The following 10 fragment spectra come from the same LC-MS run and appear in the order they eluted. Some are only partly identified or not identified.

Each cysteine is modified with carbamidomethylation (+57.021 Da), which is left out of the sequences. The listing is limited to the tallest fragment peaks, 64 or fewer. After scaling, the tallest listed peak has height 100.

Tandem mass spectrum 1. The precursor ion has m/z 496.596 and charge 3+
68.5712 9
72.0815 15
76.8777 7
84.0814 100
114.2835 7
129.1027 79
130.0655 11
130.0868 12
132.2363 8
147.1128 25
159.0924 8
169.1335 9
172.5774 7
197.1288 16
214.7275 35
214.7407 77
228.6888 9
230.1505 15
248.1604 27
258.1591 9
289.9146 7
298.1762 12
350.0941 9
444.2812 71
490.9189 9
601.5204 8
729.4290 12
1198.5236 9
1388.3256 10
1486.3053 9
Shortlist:
  KEEDKEWVPVTK (90%)
Calculated monoisotopic mass: 1486.7668 Da
Peaks accounted for:
mz,ion
84.0814,Imm-K-17
129.1027,y(1)-18
444.2812,y(4)
248.1604,y(2)
147.1128,y(1)
72.0815,Imm-V
230.1505,a(2)
298.1762,internal-PVT
729.4290,y(6)
130.0868,y(1)-17
490.9189,parent-17^3
159.0924,Imm-W

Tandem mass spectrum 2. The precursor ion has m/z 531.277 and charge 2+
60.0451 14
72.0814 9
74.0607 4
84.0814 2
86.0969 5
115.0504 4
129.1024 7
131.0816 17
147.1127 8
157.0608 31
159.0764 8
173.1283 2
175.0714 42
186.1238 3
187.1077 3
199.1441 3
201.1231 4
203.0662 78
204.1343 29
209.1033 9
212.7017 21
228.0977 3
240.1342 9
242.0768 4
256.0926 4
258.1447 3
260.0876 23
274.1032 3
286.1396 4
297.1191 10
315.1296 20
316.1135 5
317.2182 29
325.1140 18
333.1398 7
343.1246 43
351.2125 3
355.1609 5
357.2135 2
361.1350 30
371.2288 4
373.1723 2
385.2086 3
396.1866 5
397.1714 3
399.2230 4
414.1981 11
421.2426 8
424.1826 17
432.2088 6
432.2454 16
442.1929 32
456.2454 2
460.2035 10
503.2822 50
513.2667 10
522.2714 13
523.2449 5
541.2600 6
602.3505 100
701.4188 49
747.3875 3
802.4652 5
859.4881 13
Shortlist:
  SDGTVVADIGK (99%)
Calculated monoisotopic mass: 1060.5401 Da
Peaks accounted for:
mz,ion
602.3505,y(6)
203.0662,b(2)
503.2822,y(5)
701.4188,y(7)
343.1246,b(4)-18
175.0714,a(2)
442.1929,b(5)-18
361.1350,b(4)
317.2182,y(3)
204.1343,y(2)
260.0876,b(3)
131.0816,internal-GT-28
432.2454,y(4)
60.0451,a(1)
859.4881,y(9)
522.2714,parent-18^2
460.2035,b(5)
240.1342,internal-GTV-18
72.0814,Imm-V
421.2426,y(9)-18^2
159.0764,internal-GT
147.1127,y(1)
333.1398,a(4)
129.1024,y(1)-18
541.2600,b(6)-18
432.2088,a(5)
86.0969,Imm-L/I
802.4652,y(8)
286.1396,internal-VAD
242.0768,b(3)-18
256.0926,internal-DGT-18
399.2230,internal-VADI
74.0607,Imm-T
371.2288,internal-TVVA
201.1231,internal-TV
258.1447,internal-GTV
385.2086,internal-VVAD
274.1032,internal-DGT
187.1077,y(2)-17
186.1238,y(2)-18
199.1441,internal-VV
351.2125,y(7)^2
357.2135,internal-GTVV
173.1283,internal-TV-28
84.0814,Imm-K-17
373.1723,internal-DGTV

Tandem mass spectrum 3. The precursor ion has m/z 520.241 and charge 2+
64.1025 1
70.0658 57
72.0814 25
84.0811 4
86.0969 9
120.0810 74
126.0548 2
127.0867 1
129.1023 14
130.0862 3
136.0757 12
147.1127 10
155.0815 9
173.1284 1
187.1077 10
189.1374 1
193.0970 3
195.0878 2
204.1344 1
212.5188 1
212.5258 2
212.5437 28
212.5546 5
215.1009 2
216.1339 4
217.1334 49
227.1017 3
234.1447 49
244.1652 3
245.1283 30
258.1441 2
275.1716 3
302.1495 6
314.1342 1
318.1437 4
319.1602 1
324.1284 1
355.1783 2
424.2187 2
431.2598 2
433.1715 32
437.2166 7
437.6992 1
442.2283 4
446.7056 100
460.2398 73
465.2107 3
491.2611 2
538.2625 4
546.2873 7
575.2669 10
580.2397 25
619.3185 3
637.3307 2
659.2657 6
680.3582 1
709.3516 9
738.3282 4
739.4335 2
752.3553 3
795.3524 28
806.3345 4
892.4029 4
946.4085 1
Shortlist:
  FPGYDPESK (99%)
Calculated monoisotopic mass: 1038.4658 Da
Peaks accounted for:
mz,ion
446.7056,y(8)^2
120.0810,Imm-F
460.2398,y(4)
70.0658,Imm-P
234.1447,y(2)
217.1334,a(2)
433.1715,internal-PGYD
245.1283,b(2)
795.3524,y(7)
580.2397,b(5)
129.1023,y(1)-18
136.0757,Imm-Y
147.1127,y(1)
575.2669,y(5)
155.0815,internal-PG
302.1495,b(3)
659.2657,internal-PGYDPE
84.0811,Imm-K-17
216.1339,y(2)-18
738.3282,y(6)
806.3345,b(7)
318.1437,internal-PGY
892.4029,y(8)
442.2283,y(4)-18
465.2107,b(4)
130.0862,y(1)-17
227.1017,internal-PE
127.0867,internal-PG-28
437.6992,y(8)-18^2
314.1342,internal-PES
Another precursor seems to contribute: GHELTVDVYNGVQK (3+, m/z 520.27): b(2) 195.0878, y(2) 275.1716, b(3) 324.1284, y(4) 431.2598, b(4) 437.2166, b(5) 538.2625, b(6) 637.3307, b(7) 752.3553

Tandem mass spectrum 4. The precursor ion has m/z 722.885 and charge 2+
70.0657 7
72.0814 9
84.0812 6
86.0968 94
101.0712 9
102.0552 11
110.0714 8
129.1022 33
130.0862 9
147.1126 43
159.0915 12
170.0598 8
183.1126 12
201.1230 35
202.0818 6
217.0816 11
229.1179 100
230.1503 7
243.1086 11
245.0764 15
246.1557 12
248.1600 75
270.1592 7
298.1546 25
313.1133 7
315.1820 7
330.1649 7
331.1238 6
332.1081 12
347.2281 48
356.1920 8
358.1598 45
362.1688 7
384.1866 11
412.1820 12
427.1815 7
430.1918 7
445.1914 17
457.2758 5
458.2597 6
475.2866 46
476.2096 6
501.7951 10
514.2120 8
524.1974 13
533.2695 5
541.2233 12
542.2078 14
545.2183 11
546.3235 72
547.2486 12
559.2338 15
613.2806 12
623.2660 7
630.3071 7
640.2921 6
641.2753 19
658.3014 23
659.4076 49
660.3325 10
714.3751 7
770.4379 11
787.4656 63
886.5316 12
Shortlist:
  LDESNVQLAQVTK (99%)
Calculated monoisotopic mass: 1443.7569 Da
Peaks accounted for:
mz,ion
229.1179,b(2)
86.0968,Imm-L/I
248.1600,y(2)
546.3235,y(5)
787.4656,y(7)
659.4076,y(6)
347.2281,y(3)
475.2866,y(4)
358.1598,b(3)
147.1126,y(1)
201.1230,a(2)
129.1022,y(1)-18
658.3014,b(6)
641.2753,b(6)-17
445.1914,b(4)
245.0764,internal-DE
559.2338,b(5)
542.2078,b(5)-17
541.2233,b(5)-18
332.1081,internal-DES
886.5316,y(8)
102.0552,Imm-E
217.0816,internal-ES
770.4379,y(7)-17
72.0814,Imm-V
101.0712,Imm-Q
130.0862,y(1)-17
330.1649,a(3)
430.1918,internal-ESNV
313.1133,internal-ESN-18
630.3071,a(6)
427.1815,b(4)-18
230.1503,y(2)-18
714.3751,parent-17^2
331.1238,internal-ESN
84.0812,Imm-K-17
640.2921,b(6)-18
458.2597,y(4)-17
202.0818,internal-SN
457.2758,y(4)-18

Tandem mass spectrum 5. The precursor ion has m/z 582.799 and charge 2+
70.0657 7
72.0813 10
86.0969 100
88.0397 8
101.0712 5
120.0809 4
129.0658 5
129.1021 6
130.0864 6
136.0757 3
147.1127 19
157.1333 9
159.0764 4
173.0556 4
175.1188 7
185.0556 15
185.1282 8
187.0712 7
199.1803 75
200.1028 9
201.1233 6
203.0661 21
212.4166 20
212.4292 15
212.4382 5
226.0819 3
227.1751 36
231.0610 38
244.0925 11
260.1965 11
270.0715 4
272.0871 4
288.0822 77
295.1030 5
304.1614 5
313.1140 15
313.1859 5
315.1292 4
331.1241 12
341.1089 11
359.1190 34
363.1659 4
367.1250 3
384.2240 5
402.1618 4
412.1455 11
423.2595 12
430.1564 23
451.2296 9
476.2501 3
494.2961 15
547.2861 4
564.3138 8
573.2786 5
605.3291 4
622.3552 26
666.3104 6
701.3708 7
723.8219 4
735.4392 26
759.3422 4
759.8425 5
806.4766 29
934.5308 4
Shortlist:
  DDGAAIQAYLK (99%)
Calculated monoisotopic mass: 1163.5823 Da
Peaks accounted for:
mz,ion
86.0969,Imm-L/I
288.0822,b(3)
231.0610,b(2)
359.1190,b(4)
806.4766,y(7)
622.3552,y(5)
735.4392,y(6)
430.1564,b(5)
203.0661,a(2)
147.1127,y(1)
494.2961,y(4)
423.2595,y(3)
331.1241,a(4)
341.1089,b(4)-18
260.1965,y(2)
244.0925,internal-DGA
412.1455,b(5)-18
157.1333,internal-AI-28
200.1028,internal-QA
88.0397,a(1)
185.1282,internal-AI
130.0864,y(1)-17
129.1021,y(1)-18
313.1859,internal-AIQ
101.0712,Imm-Q
129.0658,internal-GA
384.2240,internal-AAIQ
605.3291,y(5)-17
270.0715,b(3)-18
315.1292,internal-DGAA
363.1659,internal-QAY
934.5308,y(9)
402.1618,a(5)
173.0556,internal-DG
136.0757,Imm-Y
476.2501,internal-IQAY

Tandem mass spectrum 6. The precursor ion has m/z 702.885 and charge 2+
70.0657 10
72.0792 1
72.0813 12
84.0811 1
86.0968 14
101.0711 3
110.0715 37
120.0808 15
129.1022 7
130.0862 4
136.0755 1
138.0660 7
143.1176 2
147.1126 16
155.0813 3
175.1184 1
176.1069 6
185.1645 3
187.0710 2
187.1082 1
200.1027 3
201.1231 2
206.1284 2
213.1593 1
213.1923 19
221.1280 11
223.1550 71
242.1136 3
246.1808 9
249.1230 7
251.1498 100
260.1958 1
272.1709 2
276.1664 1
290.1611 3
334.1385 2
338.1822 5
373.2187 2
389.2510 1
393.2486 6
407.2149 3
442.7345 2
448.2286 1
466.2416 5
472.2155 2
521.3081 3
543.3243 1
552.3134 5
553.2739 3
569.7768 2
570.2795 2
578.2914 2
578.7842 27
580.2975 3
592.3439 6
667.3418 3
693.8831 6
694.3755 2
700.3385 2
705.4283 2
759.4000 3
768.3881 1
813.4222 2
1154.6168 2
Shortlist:
  HISQSFIAQFVK (99%)
Calculated monoisotopic mass: 1403.7561 Da
Peaks accounted for:
mz,ion
251.1498,b(2)
223.1550,a(2)
110.0715,Imm-H
147.1126,y(1)
120.0808,Imm-F
86.0968,Imm-L/I
72.0813,Imm-V
246.1808,y(2)
129.1022,y(1)-18
592.3439,y(5)
693.8831,parent-18^2
393.2486,y(3)
338.1822,b(3)
466.2416,b(4)
130.0862,y(1)-17
521.3081,y(4)
200.1027,internal-AQ
553.2739,b(5)
101.0711,Imm-Q
580.2975,b(10)^2
407.2149,b(7)^2
1154.6168,y(10)
705.4283,y(6)
700.3385,b(6)
442.7345,b(8)^2
813.4222,b(7)
201.1231,internal-IS
694.3755,parent-17^2
448.2286,b(4)-18
84.0811,Imm-K-17

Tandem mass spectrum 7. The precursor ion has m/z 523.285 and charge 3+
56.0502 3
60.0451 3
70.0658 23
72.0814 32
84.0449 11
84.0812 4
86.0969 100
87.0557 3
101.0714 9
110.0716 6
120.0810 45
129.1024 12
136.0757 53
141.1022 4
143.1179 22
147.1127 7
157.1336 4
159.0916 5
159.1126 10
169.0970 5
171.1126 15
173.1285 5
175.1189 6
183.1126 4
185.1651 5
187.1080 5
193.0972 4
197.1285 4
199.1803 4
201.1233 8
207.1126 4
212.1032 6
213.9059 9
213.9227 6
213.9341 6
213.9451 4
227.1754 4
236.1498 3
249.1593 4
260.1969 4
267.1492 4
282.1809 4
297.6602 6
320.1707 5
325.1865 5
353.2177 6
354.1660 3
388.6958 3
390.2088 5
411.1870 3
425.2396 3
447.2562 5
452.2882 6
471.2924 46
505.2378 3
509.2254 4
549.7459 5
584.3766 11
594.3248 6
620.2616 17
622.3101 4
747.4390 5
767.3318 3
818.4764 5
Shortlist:
  AWHNLQAYLPNIK (99%)
Calculated monoisotopic mass: 1566.8307 Da
Peaks accounted for:
mz,ion
86.0969,Imm-L/I
136.0757,Imm-Y
471.2924,y(4)
70.0658,Imm-P
129.1024,y(1)-18
84.0449,Imm-Q-17
584.3766,y(5)
101.0714,Imm-Q
147.1127,y(1)
212.1032,internal-PN
110.0716,Imm-H
747.4390,y(6)
325.1865,internal-LPN
159.0916,Imm-W
818.4764,y(7)
509.2254,b(4)
260.1969,y(2)
84.0812,Imm-K-17
622.3101,b(5)
236.1498,y(4)^2
87.0557,Imm-N

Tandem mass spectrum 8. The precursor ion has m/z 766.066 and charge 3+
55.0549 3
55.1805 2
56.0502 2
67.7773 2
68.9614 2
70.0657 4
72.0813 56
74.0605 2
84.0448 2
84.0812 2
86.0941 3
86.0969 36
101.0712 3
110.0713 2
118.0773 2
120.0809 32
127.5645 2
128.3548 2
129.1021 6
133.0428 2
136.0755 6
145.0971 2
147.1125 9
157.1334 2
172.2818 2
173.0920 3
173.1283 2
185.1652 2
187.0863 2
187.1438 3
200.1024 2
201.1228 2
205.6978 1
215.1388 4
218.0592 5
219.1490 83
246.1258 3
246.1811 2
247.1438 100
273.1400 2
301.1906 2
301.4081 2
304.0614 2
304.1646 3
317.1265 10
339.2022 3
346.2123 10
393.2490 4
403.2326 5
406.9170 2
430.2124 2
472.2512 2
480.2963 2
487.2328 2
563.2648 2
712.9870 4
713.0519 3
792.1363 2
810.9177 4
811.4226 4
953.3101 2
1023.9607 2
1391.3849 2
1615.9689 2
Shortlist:
  VFVGCIGGSGLYHLDNLTFVK (90%)
Calculated monoisotopic mass: 2295.1722 Da
Peaks accounted for:
mz,ion
247.1438,b(2)
219.1490,a(2)
72.0813,Imm-V
86.0969,Imm-L/I
120.0809,Imm-F
317.1265,internal-VGC
346.2123,b(3)
147.1125,y(1)
129.1021,y(1)-18
136.0755,Imm-Y
403.2326,b(4)
218.0592,internal-GC
811.4226,y(15)^2 iso1
215.1388,internal-LT
810.9177,y(15)^2
393.2490,y(3)
304.1646,internal-FVG
187.1438,internal-LT-28
246.1811,y(2)
133.0428,Imm-C(cam)
430.2124,internal-VGCI
563.2648,b(5)
84.0812,Imm-K-17
110.0713,Imm-H
74.0605,y(1)^2

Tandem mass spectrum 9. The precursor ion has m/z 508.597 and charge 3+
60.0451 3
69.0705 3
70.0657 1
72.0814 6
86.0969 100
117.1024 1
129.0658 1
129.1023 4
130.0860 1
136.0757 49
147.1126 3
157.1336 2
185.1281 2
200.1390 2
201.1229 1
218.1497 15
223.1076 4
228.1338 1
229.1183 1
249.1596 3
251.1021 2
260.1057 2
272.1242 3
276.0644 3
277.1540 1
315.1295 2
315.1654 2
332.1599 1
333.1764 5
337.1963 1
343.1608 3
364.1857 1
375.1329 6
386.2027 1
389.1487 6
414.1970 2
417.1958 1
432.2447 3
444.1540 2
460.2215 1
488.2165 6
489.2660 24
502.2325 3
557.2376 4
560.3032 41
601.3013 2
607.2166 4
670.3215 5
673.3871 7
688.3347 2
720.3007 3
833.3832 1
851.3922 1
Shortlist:
  VCDLISYIAGVDAK (99%)
Calculated monoisotopic mass: 1522.7701 Da
Peaks accounted for:
mz,ion
86.0969,Imm-L/I
136.0757,Imm-Y
560.3032,y(6)
489.2660,y(5)
218.1497,y(2)
673.3871,y(7)
488.2165,b(4)
72.0814,Imm-V
375.1329,b(3)
389.1487,internal-CDL
670.3215,b(6)-18
333.1764,y(3)
223.1076,internal-SY-28
129.1023,y(1)-18
249.1596,internal-YI-28
60.0451,Imm-S
147.1126,y(1)
343.1608,internal-AGVD
272.1242,internal-GVD
432.2447,y(4)
276.0644,internal-CD
502.2325,internal-CDLI
601.3013,b(5)
688.3347,b(6)
251.1021,internal-SY
157.1336,internal-IA-28
185.1281,internal-IA
260.1057,b(2)
200.1390,y(2)-18
315.1654,y(3)-18
460.2215,a(4)
277.1540,internal-YI
833.3832,b(7)-18
201.1229,y(2)-17
364.1857,internal-ISY
229.1183,internal-DL
228.1338,internal-AGV
851.3922,b(7)
337.1963,y(7)^2
130.0860,y(1)-17
129.0658,internal-AG

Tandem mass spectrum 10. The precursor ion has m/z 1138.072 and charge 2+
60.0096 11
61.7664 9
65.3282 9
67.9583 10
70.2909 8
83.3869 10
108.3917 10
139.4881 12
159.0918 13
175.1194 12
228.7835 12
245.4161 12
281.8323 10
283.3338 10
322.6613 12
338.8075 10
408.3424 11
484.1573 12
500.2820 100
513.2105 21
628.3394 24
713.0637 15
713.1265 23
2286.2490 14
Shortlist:
  ASWDAATNTFNLIIEQPIDR (60%)
Peaks accounted for:
mz,ion
500.2820,y(4)
628.3394,y(5)
513.2105,b(5)-18
159.0918,Imm-W
175.1194,y(1)

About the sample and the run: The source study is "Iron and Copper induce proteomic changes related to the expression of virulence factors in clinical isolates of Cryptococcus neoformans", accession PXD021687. Sampled organism(s): Cryptococcus neoformans VNI. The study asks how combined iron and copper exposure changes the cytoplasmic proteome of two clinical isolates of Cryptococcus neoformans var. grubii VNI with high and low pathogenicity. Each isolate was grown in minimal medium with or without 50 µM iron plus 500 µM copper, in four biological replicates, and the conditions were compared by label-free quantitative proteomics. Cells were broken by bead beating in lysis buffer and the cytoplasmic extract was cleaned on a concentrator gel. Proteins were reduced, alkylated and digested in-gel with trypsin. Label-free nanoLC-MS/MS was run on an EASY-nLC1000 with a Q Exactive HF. Sample details: strain: clinical isolate 2807 (VNI); material: cytoplasmic protein extract of yeast cells; medium: minimal medium. Proteolysis: trypsin. Spectrometer: Q Exactive HF.